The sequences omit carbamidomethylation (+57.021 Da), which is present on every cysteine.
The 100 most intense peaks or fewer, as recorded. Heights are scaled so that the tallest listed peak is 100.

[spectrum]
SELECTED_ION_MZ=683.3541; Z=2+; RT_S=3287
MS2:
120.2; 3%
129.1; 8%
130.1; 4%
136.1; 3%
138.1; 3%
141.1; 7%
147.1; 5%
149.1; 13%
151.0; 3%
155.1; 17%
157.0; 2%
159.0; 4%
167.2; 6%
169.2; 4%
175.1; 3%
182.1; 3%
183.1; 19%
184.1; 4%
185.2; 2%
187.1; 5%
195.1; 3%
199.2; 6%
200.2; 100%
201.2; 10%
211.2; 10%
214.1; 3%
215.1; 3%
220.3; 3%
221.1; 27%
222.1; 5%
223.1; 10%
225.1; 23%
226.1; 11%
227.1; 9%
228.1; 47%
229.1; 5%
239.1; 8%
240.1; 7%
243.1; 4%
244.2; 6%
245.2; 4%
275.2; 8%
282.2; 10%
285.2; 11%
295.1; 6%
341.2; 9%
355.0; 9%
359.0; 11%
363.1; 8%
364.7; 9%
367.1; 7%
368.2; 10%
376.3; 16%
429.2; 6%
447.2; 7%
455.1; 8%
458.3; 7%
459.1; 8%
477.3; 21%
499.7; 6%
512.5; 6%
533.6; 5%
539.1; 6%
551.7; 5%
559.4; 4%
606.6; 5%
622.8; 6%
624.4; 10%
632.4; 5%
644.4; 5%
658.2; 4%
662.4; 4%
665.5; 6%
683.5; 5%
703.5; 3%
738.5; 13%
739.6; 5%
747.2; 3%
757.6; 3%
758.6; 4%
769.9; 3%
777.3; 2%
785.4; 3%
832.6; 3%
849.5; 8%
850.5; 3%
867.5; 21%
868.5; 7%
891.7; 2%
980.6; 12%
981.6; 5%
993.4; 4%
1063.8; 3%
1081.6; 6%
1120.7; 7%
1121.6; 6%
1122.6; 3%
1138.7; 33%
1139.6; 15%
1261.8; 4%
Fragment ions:
120.2,imm(F)
129.1,y1-H2O
147.1,y1
200.2,a2
211.2,b2-NH3
228.1,b2
275.2,y2
285.2,b3
368.2,b4-H2O
376.3,y3
477.3,y4
624.4,y5
738.5,y6
739.6,y6 M+1
849.5,y7-H2O
867.5,y7
868.5,y7 M+1
980.6,y8
981.6,y8 M+1
1081.6,y9
1120.7,y10-H2O
1138.7,y10
1139.6,y10 M+1
Proposed peptides:
- NLGTIENFTTQK | 99%
Molecular formula: C59H96N16O21
Error: +0.0 ppm
Share of listed intensity explained: 45%
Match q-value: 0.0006
From protein: Carboxypeptidase (FOXG_07474, A0A0J9V0N1)
Location: 534-545
Organism: Fusarium oxysporum
Precursor neutral mass: 1364.694 Da
Residues whose order the peaks leave open: N1-L2

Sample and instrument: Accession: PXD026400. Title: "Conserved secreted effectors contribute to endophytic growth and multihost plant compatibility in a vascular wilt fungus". The analysed material came from Fusarium oxysporum f. sp. lycopersici 4287. The sample: strain: 4287; extract: secreted proteins, 3 kDa cutoff concentrate, in-gel trypsin digest. Proteins were proteolysed with trypsin. Note that the instrument was LTQ Orbitrap Elite. Fragment tolerance: 0.5 m/z.